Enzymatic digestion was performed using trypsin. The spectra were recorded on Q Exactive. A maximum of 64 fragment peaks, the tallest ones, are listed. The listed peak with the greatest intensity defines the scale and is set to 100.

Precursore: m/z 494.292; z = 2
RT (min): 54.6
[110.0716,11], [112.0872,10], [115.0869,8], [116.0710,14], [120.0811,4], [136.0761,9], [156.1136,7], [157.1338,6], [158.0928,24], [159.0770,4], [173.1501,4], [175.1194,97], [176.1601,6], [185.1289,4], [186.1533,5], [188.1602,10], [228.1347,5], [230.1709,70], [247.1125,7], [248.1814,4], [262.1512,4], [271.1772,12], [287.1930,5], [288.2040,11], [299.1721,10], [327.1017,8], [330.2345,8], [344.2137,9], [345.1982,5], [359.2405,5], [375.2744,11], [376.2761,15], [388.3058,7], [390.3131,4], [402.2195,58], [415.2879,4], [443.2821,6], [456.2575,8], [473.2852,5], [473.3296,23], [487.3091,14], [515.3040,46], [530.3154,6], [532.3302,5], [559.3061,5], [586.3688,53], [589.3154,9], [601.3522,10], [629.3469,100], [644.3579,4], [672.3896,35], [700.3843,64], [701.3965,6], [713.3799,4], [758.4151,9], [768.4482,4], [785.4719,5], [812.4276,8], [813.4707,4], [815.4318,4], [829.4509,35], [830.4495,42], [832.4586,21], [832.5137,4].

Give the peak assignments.
629.3469,b4
175.1194,y1
230.1709,whole tag
700.3843,b5
402.2195,b2
586.3688,y5
515.3040,b3
672.3896,a5
158.0928,y1-NH3
487.3091,a3
271.1772,y2-NH3
288.2040,y2
112.0872,imm(R-NH3)
299.1721,internal-LNA
601.3522,a4
456.2575,y4-NH3
701.3965,y6
157.1338,internal-AI-CO
473.2852,y4
359.2405,y3
785.4719,a6
228.1347,internal-LN
287.1930,b1
185.1289,internal-AI
813.4707,b6

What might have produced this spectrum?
{"(tmt)-GDLNAIR": "firm"}